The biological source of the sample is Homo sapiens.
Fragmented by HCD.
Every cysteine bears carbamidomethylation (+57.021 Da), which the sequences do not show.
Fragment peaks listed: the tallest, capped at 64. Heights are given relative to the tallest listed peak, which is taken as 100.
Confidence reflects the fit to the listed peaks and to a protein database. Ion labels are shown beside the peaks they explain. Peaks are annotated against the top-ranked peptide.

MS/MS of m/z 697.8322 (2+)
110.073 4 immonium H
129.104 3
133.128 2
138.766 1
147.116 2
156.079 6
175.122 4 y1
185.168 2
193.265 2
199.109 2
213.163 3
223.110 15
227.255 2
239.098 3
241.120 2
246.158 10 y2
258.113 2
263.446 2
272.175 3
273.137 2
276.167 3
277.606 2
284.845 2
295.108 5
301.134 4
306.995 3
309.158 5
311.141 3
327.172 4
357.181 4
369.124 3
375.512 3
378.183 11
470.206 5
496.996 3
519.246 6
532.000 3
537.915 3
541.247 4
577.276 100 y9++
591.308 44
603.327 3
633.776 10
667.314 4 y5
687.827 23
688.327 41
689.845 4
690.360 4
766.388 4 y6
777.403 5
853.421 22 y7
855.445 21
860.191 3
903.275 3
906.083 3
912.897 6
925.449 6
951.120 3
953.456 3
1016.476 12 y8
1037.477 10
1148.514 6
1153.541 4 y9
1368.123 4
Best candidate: QLHYSVYEEAR
Estimated probability: 99%
Modified residues: none | Calculated mass: 1393.6626 Da | Matched intensity: 33% | Cleavages seen: 7 of 10 | Order taken from the database: Q1-L2, Y7-E9